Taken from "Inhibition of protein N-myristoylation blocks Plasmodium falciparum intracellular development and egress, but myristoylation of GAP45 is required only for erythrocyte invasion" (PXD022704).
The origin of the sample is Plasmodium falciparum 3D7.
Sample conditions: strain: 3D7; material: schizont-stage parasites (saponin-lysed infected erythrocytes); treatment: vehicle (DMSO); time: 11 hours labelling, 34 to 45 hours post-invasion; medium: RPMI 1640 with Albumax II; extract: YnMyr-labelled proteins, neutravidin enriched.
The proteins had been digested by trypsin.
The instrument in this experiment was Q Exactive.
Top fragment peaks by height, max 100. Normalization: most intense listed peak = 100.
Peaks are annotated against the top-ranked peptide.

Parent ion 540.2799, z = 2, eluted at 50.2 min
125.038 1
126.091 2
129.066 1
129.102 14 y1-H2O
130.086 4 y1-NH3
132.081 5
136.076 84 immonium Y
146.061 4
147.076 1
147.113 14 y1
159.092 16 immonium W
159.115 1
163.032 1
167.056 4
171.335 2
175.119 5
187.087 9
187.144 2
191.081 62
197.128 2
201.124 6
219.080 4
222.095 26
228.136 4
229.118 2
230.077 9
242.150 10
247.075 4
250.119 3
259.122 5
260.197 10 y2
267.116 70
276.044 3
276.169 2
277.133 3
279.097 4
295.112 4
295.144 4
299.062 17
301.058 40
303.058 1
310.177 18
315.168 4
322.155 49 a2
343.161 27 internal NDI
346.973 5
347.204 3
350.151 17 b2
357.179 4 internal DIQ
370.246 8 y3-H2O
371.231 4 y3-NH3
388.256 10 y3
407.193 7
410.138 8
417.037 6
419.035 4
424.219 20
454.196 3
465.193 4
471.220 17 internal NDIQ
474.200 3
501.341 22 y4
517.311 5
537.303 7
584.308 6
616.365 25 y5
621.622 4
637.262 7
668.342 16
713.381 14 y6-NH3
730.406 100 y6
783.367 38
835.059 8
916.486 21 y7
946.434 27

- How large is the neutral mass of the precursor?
  1078.545 Da. Working: subtract the proton mass 1.00728 from the m/z, then multiply by 2.

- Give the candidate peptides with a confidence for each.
  YWNDIQIK
Match confidence: 99%
Runners-up: nothing close